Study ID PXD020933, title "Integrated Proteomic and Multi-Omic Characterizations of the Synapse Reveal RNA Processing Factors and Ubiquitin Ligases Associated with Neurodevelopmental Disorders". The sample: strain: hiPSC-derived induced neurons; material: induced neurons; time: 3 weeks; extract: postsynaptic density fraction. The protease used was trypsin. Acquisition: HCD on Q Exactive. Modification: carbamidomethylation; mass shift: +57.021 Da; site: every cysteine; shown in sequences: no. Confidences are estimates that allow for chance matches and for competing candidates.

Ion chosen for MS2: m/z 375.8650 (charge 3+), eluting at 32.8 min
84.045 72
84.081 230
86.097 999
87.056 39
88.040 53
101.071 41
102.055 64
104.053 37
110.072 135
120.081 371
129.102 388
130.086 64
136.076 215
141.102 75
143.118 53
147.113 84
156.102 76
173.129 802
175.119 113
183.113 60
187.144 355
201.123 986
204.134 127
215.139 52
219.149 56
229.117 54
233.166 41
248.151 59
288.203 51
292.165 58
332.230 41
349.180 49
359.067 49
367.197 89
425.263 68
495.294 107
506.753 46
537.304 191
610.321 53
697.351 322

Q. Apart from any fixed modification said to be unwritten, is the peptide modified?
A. Nope.

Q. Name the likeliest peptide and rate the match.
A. {"DISLSDYKGK": 0.99}

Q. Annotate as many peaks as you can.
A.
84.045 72 ?
84.081 230 imm(K-NH3)
86.097 999 imm(L/I)
87.056 39 ?
88.040 53 a1+
101.071 41 ?
102.055 64 ?
104.053 37 ?
110.072 135 ?
120.081 371 ?
129.102 388 y1-H2O+
130.086 64 y1-NH3+
136.076 215 imm(Y)
141.102 75 ?
143.118 53 ?
147.113 84 y1+
156.102 76 ?
173.129 802 ?
175.119 113 ?
183.113 60 ?
187.144 355 ?
201.123 986 a2+
204.134 127 y2+
215.139 52 ?
219.149 56 ?
229.117 54 b2+
233.166 41 ?
248.151 59 y4++
288.203 51 ?
292.165 58 int. YK
332.230 41 y3+
349.180 49 y6++
359.067 49 ?
367.197 89 ?
425.263 68 ?
495.294 107 y4+
506.753 46 ?
537.304 191 ?
610.321 53 y5+
697.351 322 y6+

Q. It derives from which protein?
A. Peroxiredoxin-1 (PRDX1, Q06830, Homo sapiens), residues 28 to 37.